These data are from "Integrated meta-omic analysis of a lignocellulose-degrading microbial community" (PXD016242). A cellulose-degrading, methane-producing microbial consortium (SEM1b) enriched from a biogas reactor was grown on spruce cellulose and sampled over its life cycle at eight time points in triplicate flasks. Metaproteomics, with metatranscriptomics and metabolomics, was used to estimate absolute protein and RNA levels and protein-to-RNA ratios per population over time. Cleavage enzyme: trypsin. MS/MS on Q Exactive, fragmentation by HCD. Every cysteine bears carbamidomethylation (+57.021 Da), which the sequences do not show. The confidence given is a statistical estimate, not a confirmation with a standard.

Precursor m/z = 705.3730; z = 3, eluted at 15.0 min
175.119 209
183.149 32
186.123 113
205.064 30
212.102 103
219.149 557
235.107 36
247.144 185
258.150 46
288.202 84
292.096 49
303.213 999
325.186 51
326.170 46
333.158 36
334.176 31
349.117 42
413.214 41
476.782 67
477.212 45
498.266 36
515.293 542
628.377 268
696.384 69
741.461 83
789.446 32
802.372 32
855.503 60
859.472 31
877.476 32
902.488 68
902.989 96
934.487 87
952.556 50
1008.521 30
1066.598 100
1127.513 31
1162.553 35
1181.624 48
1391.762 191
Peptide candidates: {"VFSGM[Oxidation]GKPLDGGPNIIPDKR": "99%"}
Elemental formula: C93H152N26O28S
Theoretical neutral mass: 2113.0990 Da
Matched intensity: 92%
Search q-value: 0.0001
From protein: V-type ATP synthase beta chain (atpB, A3DHP1)
Species: Acetivibrio thermocellus
Peak identities: {"175.119": "y1", "186.123": "int(GK)", "205.064": "int(GM[Oxidation])", "212.102": "int(PN)", "219.149": "a2", "235.107": "int(FS)", "247.144": "b2", "258.150": "y4^2+", "292.096": "int(SGM[Oxidation])", "303.213": "y2", "325.186": "int(PNI)", "326.170": "int(PLD)", "333.158": "int(M[Oxidation]GK)", "334.176": "b3", "349.117": "int(SGM[Oxidation]G)", "476.782": "y8^2+", "498.266": "y4-NH3", "515.293": "y4", "628.377": "y5", "696.384": "y13^2+", "741.461": "y6", "855.503": "y7", "902.488": "y18-CH4SO^2+", "902.989": "y18-CH4SO^2+ M+1", "934.487": "y18^2+", "952.556": "y8", "1066.598": "y10", "1162.553": "b12", "1181.624": "y11", "1391.762": "y13"}